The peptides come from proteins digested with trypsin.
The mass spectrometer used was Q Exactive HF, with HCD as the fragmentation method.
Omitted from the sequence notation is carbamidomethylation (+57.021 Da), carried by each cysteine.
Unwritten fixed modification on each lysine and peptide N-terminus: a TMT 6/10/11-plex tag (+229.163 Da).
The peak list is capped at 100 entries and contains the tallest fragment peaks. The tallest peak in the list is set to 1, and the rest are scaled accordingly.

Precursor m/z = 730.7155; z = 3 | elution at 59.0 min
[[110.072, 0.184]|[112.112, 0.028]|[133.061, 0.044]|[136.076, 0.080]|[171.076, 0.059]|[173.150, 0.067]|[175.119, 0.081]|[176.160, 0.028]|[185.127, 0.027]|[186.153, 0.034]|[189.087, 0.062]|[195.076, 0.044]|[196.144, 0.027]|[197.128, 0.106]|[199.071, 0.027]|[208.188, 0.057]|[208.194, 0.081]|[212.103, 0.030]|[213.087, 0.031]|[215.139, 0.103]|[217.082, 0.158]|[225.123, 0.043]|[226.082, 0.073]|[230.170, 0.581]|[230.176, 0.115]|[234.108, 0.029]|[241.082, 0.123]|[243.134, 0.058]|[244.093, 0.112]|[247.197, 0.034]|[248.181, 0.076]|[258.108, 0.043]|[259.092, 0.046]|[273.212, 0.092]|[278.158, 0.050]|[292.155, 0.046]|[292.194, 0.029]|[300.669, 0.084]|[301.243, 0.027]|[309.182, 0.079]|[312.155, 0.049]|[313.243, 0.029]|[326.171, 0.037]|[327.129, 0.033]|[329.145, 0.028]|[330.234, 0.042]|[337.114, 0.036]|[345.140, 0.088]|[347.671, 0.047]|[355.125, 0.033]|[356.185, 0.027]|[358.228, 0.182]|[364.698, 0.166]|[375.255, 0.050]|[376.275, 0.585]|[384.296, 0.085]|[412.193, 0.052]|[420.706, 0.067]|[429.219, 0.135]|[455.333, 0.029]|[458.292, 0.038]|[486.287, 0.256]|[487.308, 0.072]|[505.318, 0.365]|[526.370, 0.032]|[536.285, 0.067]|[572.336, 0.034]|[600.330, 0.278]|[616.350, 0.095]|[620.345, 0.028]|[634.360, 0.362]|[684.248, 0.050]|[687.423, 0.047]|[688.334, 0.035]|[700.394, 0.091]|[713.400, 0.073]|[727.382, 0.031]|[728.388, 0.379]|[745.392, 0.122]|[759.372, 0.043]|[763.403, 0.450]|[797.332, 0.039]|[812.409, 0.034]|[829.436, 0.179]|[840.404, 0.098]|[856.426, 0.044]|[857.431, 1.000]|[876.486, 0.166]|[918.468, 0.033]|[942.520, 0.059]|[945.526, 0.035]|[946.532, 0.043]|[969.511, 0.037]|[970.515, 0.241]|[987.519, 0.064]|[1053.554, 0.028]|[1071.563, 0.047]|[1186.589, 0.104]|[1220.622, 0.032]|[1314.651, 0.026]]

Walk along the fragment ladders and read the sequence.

Precursor: m/z 730.7155; charge: 3+; neutral mass: 2189.125 Da.

The y series is read from the C-terminus and starts from water plus a proton (19.018):
y1 376.275: +357.257 = K(+229.16)
y2 505.318: +129.043 = E
y3 634.360: +129.042 = E
y4 763.403: +129.043 = E
y5 876.486: +113.083 = L/I
y(n) 1220.622: +344.136 = an unread stretch
From the end of the y ladder to the whole peptide (MH+): 969.51 = an unread stretch

b series, reading in from the N-terminus, initial value a proton (1.007):
b1 358.228: +357.221 = Q with the terminal +229.16
b2 486.287: +128.059 = Q
b3 600.330: +114.043 = N
b4 728.388: +128.058 = Q
b5 857.431: +129.043 = E
b6 970.515: +113.084 = L/I
b7 1071.563: +101.048 = T
b8 1186.589: +115.026 = D
b9 1314.651: +128.062 = Q

The spectrum matches QQNQEITDQLEEEK, whose calculated mass is 2189.122 Da. These steps cannot tell L from I.

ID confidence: 0.99
Peaks accounted for:
m/z 857.431: b5
m/z 376.275: y1
m/z 230.170: intact tag
m/z 763.403: y4
m/z 728.388: b4
m/z 505.318: y2
m/z 634.360: y3
m/z 600.330: b3
m/z 486.287: b2
m/z 970.515: b6
m/z 358.228: b1
m/z 829.436: a5
m/z 876.486: y5
m/z 217.082: TD internal
m/z 241.082: EE-H2O internal
m/z 745.392: y4-H2O
m/z 244.093: DQ internal
m/z 197.128: IT-H2O internal
m/z 1186.589: b8
m/z 215.139: IT internal
m/z 840.404: b5-NH3
m/z 616.350: y3-H2O
m/z 700.394: a4
m/z 345.140: TDQ internal
m/z 487.308: y2-H2O
m/z 987.519: y6-NH3
m/z 189.087: TD-CO internal
m/z 942.520: a6
m/z 243.134: EI internal
m/z 1071.563: b7
m/z 259.092: EE internal
m/z 258.108: QE internal
m/z 225.123: EI-H2O internal
m/z 330.234: a1
m/z 458.292: a2
m/z 572.336: a3
m/z 327.129: TDQ-H2O internal
m/z 1220.622: y8
m/z 1053.554: b7-H2O
m/z 199.071: TD-H2O internal
m/z 1314.651: b9